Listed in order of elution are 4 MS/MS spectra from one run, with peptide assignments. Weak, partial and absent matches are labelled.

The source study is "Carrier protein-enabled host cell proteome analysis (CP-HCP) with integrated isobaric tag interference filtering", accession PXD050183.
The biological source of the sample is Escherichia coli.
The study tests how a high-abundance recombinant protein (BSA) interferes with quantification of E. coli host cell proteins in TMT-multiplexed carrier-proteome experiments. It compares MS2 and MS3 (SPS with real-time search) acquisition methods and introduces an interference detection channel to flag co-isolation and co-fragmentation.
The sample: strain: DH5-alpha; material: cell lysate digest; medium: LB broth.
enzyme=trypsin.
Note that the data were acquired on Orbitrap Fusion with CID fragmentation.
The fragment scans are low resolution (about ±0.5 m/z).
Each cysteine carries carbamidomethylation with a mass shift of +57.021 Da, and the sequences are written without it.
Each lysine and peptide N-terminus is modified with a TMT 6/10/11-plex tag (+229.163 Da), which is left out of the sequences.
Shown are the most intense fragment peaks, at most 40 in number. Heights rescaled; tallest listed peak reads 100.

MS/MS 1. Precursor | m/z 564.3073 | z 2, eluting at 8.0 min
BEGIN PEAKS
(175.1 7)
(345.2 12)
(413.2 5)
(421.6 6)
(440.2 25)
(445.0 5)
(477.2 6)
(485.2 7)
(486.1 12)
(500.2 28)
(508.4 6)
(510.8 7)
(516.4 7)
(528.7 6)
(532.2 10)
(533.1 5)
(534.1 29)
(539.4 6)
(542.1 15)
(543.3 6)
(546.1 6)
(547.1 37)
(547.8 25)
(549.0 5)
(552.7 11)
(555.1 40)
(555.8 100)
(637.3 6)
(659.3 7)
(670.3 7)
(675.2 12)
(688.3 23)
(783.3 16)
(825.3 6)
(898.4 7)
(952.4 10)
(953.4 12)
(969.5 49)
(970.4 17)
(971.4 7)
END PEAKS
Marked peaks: {"175.1": "y1 +R", "783.3": "y6", "345.2": "b1 +D", "688.3": "b4 +LTE", "825.3": "b5 +H", "413.2": "b5^2", "953.4": "b6 +Q", "477.2": "b6^2", "440.2": "y3 or b2-H2O", "555.1": "precursor-H2O^2"}
Possible sequences: {"DLTEHQR": 0.50, "other": 0.50}

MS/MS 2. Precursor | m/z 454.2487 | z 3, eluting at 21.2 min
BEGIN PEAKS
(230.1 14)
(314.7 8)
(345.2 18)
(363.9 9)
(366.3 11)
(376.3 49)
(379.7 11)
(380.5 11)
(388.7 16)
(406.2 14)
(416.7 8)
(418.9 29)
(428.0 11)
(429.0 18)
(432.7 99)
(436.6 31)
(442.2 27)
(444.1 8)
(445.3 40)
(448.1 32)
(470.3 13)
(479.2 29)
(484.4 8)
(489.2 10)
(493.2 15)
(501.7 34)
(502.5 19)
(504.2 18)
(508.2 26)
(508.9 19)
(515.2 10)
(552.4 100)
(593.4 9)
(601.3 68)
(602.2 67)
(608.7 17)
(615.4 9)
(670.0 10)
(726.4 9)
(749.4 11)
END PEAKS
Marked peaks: {"504.2": "y4", "601.3": "y5 +P"}
Possible sequences: {"FM(ox)HVPELSR": 0.25, "other": 0.75}

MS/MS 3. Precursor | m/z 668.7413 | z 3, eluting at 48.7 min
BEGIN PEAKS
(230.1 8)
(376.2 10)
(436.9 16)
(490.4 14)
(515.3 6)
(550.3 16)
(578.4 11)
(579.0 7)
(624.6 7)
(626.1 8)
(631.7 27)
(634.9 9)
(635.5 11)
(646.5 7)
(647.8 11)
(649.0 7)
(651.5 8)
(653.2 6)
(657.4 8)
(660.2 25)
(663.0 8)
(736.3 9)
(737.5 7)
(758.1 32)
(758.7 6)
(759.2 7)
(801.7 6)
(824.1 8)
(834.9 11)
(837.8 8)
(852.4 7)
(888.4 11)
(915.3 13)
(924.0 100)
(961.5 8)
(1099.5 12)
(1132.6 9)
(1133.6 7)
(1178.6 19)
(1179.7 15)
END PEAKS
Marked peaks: {"376.2": "y1 +K", "490.4": "y2 +N", "736.3": "y4 +MD", "1132.6": "y7 +PWL", "837.8": "y10^2 +AIK", "515.3": "b3 +TAI", "436.9": "b4^2 +K", "578.4": "b6^2 +PW", "634.9": "b7^2 +L", "758.1": "b9^2 +MD", "626.1": "b7-H2O^2", "663.0": "precursor-H2O^3", "1133.6": "y7 13C"}
Possible sequences: {"TAIKPWLMDNK": 0.95}
PTMs: only the fixed ones | Mass error: +8.7 ppm | Share of listed intensity explained: 28% | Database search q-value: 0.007 | From protein: Formamidopyrimidine-DNA glycosylase (mutM, P64148) | Order taken from the database: A2-I3, P5-W6, M8-D9

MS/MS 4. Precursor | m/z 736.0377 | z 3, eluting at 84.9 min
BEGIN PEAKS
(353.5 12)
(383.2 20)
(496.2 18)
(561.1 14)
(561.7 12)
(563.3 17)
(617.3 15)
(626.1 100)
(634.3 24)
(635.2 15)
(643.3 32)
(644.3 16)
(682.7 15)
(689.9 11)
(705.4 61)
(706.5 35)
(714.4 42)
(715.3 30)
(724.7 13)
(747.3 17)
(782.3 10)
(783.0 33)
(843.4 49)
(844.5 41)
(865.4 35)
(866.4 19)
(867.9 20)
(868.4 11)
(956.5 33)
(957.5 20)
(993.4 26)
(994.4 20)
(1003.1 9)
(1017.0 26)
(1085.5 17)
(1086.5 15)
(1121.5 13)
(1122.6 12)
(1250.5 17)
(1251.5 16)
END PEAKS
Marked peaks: none
Possible sequences: no reliable match